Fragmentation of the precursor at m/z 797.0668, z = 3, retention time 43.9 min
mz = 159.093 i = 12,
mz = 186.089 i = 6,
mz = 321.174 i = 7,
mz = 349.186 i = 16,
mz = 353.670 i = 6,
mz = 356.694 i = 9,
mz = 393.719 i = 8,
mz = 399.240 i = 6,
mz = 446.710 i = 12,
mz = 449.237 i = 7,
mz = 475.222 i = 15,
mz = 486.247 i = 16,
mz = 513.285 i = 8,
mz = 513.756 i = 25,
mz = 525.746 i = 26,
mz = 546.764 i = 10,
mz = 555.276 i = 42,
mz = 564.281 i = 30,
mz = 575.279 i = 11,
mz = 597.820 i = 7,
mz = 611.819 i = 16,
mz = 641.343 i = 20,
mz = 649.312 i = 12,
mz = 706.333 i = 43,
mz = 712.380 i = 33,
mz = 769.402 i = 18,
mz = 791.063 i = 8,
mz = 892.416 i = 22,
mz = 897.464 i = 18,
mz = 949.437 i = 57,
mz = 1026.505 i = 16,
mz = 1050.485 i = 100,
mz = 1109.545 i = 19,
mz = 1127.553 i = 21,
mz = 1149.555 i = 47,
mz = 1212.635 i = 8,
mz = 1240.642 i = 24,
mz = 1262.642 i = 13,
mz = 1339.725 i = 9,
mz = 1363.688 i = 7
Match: RELNQAGQETLVTGWGYHSSR, 99%
Formula: C102H157N33O34 | Calculated mass: 2388.1571 Da | Precursor mass error: +9.0 ppm | Intensity explained: 95% | Bonds covered: 16 of 20 | Stretches of unproven order: R1-L3, S19-R21
Assigned peaks:
Imm-W: 159.093
int GQ: 186.089
b5²⁺: 321.174
y3: 349.186
y6²⁺: 353.670
b6²⁺: 356.694
b3: 399.240
y7²⁺: 446.710
b8²⁺: 449.237
y8²⁺: 475.222
y4: 486.247
b4: 513.285
b9²⁺: 513.756
y9²⁺: 525.746
b10-H2O²⁺: 555.276
b10²⁺: 564.281
y10²⁺: 575.279
b11-H2O²⁺: 611.819
b5: 641.343
y5: 649.312
y6: 706.333
b6: 712.380
b7: 769.402
precursor-H2O³⁺: 791.063
y7: 892.416
b8: 897.464
y8: 949.437
b9: 1026.505
y9: 1050.485
b10-H2O: 1109.545
b10: 1127.553
y10: 1149.555
b11: 1240.642
y11: 1262.642
y12: 1363.688

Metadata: The biological source of the sample is Homo sapiens. Fragmentation method: HCD.